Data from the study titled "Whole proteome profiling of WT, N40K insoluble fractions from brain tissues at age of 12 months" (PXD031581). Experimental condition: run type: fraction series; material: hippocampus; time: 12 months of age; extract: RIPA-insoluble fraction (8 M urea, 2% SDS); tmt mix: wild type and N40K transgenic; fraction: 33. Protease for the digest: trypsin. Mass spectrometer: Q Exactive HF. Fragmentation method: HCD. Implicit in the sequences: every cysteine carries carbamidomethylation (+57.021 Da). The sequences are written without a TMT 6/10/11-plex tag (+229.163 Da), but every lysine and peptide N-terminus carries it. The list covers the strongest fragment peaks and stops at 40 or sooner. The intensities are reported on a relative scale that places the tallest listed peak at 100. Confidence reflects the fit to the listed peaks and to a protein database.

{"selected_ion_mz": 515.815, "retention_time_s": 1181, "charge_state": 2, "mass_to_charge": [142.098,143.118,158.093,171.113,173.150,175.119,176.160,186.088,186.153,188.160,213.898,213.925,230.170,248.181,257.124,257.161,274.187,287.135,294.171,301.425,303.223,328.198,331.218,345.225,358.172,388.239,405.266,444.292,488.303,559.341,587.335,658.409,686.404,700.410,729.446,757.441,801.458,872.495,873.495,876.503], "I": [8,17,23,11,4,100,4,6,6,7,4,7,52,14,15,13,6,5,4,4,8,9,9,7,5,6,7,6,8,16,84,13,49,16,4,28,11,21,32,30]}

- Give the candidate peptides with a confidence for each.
  TGQAVAVR
Posterior probability: 0.99

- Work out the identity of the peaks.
  y1 (175.12), b4 (587.34), whole tag (230.17), b5 (686.40), b6 (757.44), y1-NH3 (158.09), int AV-CO (143.12), a4 (559.34), y7 (700.41), int GQA (257.12), a5 (658.41), y2-NH3 (257.16), int AV (171.11), b1 (331.22), y3-NH3 (328.20), a1 (303.22), a3 (488.30), y3 (345.23), b2 (388.24), int GQ (186.09), y4 (444.29), y2 (274.19), a6 (729.45)

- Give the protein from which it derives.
  C-terminal-binding protein 2 (Ctbp2, P56546), residues 191 to 198.

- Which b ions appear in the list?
  b1, b2, b4, b5 and b6.

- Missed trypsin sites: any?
  Count: 0.

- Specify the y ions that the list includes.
  y1, y2, y3, y4 and y7.